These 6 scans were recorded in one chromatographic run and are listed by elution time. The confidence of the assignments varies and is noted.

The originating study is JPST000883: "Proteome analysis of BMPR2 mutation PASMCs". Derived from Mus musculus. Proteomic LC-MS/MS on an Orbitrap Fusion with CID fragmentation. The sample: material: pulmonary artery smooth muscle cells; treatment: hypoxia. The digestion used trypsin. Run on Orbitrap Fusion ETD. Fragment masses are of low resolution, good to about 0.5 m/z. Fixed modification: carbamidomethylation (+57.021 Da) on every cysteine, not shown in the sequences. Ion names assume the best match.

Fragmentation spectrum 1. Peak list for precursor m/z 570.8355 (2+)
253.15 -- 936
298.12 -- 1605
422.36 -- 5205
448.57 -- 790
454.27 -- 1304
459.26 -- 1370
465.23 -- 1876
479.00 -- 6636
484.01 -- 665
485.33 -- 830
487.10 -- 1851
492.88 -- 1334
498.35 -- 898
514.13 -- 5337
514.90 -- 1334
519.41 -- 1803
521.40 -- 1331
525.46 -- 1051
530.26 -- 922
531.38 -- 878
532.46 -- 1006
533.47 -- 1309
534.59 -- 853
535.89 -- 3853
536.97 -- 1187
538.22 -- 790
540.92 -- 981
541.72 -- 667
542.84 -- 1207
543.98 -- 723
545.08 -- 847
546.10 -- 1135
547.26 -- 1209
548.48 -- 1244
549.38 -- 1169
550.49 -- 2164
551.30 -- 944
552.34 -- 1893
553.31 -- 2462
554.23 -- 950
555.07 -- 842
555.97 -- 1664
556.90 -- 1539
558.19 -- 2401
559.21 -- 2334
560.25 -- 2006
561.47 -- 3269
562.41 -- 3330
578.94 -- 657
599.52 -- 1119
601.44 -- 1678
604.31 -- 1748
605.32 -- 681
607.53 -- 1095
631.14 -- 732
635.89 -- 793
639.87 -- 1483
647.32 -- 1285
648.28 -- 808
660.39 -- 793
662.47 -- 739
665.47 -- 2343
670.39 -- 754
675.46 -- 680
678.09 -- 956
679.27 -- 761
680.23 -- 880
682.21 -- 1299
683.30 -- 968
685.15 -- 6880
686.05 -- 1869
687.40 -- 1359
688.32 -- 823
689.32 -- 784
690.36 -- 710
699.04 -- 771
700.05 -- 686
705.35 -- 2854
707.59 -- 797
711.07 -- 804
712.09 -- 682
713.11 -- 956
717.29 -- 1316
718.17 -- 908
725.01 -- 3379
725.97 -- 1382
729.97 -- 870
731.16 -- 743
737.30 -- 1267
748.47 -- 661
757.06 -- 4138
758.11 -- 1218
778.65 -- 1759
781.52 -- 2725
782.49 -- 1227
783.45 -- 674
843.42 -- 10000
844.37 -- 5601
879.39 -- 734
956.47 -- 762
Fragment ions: [(487.10, "y4"), (685.15, "y6"), (956.47, "y9"), (479.00, "y9(2+)"), (514.13, "y10(2+)"), (561.47, "precursor-18(2+)"), (686.05, "y6 isotope")]
Peptide candidates:
1) LASSPPTLVQK (low)

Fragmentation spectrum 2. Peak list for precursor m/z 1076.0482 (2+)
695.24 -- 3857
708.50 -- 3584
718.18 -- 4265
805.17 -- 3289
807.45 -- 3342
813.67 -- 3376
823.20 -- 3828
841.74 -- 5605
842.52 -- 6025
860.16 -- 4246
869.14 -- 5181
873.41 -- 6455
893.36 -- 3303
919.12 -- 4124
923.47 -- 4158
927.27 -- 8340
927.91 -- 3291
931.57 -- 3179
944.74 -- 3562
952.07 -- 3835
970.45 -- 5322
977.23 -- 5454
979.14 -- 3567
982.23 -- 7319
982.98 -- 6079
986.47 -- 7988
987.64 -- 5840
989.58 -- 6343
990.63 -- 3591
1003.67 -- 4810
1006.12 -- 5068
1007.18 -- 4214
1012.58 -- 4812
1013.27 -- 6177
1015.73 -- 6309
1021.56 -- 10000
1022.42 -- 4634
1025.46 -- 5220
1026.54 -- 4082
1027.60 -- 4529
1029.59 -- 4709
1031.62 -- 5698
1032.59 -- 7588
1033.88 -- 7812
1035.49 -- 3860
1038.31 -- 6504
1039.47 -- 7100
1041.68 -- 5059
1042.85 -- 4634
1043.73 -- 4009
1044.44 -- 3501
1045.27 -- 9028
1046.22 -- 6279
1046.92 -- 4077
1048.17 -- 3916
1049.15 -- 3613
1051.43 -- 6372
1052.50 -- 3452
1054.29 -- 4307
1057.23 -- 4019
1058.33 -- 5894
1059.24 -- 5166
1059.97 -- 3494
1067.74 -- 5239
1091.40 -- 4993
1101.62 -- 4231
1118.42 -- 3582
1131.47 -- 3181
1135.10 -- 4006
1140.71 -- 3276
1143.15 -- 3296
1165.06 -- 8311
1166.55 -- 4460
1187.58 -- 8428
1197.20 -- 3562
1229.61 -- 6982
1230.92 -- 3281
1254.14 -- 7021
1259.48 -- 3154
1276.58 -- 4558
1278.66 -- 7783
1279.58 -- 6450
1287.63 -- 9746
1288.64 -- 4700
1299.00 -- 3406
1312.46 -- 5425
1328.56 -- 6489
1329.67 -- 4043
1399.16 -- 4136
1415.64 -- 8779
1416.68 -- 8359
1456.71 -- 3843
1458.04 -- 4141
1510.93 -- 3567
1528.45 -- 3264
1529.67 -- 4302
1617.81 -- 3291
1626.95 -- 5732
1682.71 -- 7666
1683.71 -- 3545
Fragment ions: [(695.24, "y6"), (823.20, "y7"), (1051.43, "y9"), (1278.66, "y11"), (1415.64, "y12"), (1682.71, "y15"), (873.41, "b9"), (986.47, "b10"), (1229.61, "b12"), (1328.56, "b13"), (1456.71, "b14"), (987.64, "b10 isotope"), (1052.50, "y9 isotope"), (1279.58, "y11 isotope"), (1329.67, "b13 isotope"), (1416.68, "y12 isotope"), (1683.71, "y15 isotope")]
Peptide candidates:
1) LGQGIGPIHLNEVQCTGTEK (very high)
Intensity explained: 20%

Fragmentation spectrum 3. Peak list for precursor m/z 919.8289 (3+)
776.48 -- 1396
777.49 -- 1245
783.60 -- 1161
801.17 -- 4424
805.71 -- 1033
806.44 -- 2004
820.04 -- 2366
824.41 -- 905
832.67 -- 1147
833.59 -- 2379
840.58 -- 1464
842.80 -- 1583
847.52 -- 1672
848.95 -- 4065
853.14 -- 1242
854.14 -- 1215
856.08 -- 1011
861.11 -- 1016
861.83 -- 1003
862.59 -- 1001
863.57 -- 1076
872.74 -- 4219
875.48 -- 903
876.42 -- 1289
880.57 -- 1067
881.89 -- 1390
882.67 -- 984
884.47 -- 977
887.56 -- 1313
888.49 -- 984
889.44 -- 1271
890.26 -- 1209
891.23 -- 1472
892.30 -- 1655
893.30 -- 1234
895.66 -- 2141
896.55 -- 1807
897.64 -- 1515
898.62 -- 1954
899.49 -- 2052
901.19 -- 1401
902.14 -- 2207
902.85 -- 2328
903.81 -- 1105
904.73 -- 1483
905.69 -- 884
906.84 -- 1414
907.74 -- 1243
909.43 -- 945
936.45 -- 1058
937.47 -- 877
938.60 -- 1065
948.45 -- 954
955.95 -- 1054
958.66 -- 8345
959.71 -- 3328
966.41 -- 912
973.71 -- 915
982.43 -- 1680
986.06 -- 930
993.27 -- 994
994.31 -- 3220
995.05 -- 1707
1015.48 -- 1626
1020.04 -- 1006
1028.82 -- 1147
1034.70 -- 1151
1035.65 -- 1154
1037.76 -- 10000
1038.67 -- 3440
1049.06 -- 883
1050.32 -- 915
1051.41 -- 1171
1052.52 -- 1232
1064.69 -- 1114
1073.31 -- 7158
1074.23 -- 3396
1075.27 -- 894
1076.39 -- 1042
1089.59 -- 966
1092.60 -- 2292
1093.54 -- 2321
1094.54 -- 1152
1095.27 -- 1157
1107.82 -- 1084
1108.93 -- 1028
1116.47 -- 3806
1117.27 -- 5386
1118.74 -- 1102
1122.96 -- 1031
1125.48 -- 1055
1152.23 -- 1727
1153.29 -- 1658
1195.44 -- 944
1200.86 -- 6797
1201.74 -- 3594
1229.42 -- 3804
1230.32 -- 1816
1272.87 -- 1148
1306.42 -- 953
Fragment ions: [(958.66, "y17(2+)"), (994.31, "y18(2+)"), (1037.76, "y19(2+)"), (1073.31, "y20(2+)"), (1116.47, "y21(2+)"), (1152.23, "y22(2+)"), (1200.86, "y23(2+)"), (1229.42, "y24(2+)"), (1272.87, "y25(2+)"), (848.95, "y25(3+)"), (872.74, "y26(3+)"), (1117.27, "b24(2+)")]
Peptide candidates:
1) AAASGPASASAPAAEILLTPAREERPPR (very high)
Intensity explained: 32%

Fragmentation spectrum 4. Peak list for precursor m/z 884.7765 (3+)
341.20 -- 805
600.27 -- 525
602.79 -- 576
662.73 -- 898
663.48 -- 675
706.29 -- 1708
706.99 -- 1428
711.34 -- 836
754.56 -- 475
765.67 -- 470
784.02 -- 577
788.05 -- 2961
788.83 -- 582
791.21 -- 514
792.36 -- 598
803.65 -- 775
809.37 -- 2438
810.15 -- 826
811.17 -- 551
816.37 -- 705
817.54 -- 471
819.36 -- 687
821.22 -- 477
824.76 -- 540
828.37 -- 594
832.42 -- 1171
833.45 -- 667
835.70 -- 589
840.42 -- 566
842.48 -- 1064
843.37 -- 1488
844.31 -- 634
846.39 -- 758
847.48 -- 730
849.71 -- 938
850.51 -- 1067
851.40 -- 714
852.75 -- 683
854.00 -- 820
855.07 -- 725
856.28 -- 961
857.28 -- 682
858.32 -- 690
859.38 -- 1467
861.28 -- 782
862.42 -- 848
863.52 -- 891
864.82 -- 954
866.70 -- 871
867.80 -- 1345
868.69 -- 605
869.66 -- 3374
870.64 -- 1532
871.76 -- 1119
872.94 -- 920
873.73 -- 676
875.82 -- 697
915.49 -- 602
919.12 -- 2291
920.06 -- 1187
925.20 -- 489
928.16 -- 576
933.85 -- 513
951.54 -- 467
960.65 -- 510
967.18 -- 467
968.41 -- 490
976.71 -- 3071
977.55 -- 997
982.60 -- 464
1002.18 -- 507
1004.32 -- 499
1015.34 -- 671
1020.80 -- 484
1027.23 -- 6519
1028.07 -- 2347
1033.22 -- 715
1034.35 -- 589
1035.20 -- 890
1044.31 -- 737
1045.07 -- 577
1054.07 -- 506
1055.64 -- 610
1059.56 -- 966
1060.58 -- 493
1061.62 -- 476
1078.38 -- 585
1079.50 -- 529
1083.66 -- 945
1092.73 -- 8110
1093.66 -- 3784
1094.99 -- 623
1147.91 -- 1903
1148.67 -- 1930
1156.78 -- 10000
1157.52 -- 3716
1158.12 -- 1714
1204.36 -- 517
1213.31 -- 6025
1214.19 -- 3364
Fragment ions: [(662.73, "y11(2+)"), (706.29, "y12(2+)"), (788.05, "y13(2+)"), (869.66, "y14(2+)"), (919.12, "y15(2+)"), (976.71, "y16(2+)"), (1027.23, "y17(2+)"), (1092.73, "y18(2+)"), (1156.78, "y19(2+)"), (1213.31, "y20(2+)"), (809.37, "y20(3+)"), (341.20, "b3"), (600.27, "b5"), (816.37, "b7"), (915.49, "b8"), (1078.38, "b9"), (1054.07, "b18(2+)"), (1083.66, "y18-18(2+)"), (817.54, "b7 isotope")]
Peptide candidates:
1) NLLQMTDVYYSPTNVRNPELER (very high)
Intensity explained: 42%

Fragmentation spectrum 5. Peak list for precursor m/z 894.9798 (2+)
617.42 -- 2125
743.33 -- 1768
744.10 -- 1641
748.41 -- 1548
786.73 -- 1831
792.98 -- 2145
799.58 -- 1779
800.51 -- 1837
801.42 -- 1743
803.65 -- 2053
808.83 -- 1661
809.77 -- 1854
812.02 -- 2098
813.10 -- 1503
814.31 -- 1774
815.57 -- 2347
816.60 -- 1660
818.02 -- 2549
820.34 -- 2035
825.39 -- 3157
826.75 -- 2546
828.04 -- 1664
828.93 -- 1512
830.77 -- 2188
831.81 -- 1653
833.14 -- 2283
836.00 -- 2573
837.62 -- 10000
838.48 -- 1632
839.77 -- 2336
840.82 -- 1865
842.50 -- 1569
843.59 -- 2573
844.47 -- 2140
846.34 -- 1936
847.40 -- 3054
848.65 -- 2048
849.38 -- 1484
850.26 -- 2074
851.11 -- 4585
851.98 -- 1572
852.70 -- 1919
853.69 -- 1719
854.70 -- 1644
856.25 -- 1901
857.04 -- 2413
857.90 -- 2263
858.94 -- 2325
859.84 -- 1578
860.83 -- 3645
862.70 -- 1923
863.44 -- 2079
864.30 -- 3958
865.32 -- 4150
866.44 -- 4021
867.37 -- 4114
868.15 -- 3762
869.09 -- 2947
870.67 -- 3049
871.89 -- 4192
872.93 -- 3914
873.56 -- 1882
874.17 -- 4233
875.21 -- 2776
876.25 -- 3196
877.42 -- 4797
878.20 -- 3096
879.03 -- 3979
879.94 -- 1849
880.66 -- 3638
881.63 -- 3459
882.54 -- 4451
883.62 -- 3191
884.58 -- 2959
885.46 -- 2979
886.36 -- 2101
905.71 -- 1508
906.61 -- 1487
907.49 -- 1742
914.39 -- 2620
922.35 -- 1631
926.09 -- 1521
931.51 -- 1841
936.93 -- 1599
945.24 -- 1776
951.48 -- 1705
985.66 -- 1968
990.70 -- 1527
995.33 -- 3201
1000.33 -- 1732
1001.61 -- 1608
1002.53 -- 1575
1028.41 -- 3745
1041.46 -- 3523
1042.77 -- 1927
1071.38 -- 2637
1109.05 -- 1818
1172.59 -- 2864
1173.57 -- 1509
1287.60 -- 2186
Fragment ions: [(617.42, "y5"), (1041.46, "y9"), (837.62, "y14(2+)"), (748.41, "b6"), (1172.59, "b10"), (1287.60, "b11"), (1173.57, "b10 isotope")]
Peptide candidates:
1) DFSRLEPLVDDLTLR (high)
Intensity explained: 10%

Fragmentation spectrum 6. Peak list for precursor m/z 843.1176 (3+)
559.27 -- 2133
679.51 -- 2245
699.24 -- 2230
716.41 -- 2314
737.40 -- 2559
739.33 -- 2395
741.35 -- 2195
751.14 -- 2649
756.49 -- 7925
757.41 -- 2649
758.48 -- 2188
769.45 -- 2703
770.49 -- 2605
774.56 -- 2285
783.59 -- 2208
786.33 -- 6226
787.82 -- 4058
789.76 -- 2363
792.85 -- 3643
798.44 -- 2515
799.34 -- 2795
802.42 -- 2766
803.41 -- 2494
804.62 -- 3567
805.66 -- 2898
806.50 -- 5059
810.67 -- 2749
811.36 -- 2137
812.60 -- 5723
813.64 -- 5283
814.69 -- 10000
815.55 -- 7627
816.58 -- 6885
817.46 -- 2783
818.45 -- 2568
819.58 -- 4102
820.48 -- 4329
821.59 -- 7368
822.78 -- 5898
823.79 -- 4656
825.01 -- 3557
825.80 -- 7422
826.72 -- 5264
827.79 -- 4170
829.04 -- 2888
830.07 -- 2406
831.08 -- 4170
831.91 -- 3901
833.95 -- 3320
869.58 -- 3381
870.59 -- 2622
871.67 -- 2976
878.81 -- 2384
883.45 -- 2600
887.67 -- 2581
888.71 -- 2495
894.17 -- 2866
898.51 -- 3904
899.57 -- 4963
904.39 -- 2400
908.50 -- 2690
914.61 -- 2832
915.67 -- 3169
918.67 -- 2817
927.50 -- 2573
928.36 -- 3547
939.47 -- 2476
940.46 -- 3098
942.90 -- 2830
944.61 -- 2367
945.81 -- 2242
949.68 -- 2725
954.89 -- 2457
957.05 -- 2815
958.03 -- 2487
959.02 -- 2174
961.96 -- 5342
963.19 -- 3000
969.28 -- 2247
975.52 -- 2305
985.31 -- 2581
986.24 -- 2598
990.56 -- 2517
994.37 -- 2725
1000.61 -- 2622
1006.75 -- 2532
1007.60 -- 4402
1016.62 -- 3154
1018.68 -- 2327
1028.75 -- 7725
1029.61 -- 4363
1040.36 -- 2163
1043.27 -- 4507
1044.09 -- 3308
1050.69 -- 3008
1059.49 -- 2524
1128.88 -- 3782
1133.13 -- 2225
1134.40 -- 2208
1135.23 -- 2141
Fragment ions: [(699.24, "y6"), (786.33, "y7"), (899.57, "y8"), (1133.13, "y20(2+)"), (814.69, "b14(2+)"), (1028.75, "b18(2+)"), (1043.27, "b9 or y10")]
Peptide candidates:
1) FDDGVVHLCWVRSGISRAALLR (high)
Intensity explained: 11%